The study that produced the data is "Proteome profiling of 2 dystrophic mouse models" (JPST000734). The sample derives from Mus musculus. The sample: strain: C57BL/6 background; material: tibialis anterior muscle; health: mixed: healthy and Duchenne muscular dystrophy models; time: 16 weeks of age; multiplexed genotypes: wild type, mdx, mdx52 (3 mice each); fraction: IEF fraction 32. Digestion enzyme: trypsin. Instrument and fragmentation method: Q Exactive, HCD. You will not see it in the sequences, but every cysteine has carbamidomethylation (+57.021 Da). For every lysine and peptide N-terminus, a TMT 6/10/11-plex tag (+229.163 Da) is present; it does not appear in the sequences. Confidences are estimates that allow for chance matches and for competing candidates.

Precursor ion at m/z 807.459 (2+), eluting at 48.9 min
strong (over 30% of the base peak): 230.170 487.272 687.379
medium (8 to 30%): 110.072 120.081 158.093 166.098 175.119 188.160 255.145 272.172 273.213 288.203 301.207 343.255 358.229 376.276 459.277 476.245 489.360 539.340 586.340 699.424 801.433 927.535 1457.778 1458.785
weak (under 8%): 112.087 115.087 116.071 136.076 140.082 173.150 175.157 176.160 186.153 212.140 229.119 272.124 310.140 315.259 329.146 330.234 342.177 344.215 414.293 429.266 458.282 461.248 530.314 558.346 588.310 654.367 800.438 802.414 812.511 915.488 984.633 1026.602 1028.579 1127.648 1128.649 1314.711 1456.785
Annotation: {"175.119": "y1 +R", "272.172": "y2 +P", "588.310": "y5 +TQS", "687.379": "y6 +V", "915.488": "y8 +LD", "1028.579": "y9 +L", "301.207": "b1 +A", "358.229": "b2 +G", "487.272": "b3 +E", "586.340": "b4 +V", "699.424": "b5 +L", "812.511": "b6 +L", "927.535": "b7 +D", "1026.602": "b8 +V", "1127.648": "b9 +T", "158.093": "y1-NH3", "255.145": "y2-NH3", "342.177": "y3-NH3", "273.213": "a1", "330.234": "a2", "459.277": "a3", "558.346": "a4", "229.119": "int(EV)", "112.087": "immonium R-NH3", "230.170": "whole tag", "1128.649": "b9 M+1"}
Peptide matches:
* AGEVLLDVTQSPR 99%
Chemical formula: C67[13C]4H121N18[15N]O23
Calculated mass: 1612.8987 Da
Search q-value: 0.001
Species: Mus musculus
Precursor neutral mass: 1612.903 Da
Order not fixed by the main ion series: Q10-S11